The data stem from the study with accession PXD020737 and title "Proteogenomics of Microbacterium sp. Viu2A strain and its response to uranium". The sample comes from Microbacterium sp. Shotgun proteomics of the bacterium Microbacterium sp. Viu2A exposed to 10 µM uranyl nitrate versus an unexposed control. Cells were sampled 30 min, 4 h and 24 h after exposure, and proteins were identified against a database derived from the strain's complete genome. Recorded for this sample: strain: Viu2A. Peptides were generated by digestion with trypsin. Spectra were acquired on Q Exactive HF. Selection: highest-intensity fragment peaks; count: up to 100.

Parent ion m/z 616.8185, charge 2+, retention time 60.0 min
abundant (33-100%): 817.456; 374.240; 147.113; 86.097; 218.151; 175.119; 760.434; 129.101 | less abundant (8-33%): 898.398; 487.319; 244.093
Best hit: QDATGSWIGVAK
Certainty: 0.99
Modifications: none
Chemical formula: C54H85N15O18
Precursor error: +2.2 ppm
Backbone bonds with an ion: 7 of 11
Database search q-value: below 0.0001
Peak annotations: 817.456 y8; 374.240 y4; 147.113 y1; 86.097 immonium L/I; 218.151 y2; 760.434 y7; 129.101 y1-18; 898.398 b9-18; 487.319 y5; 244.093 b2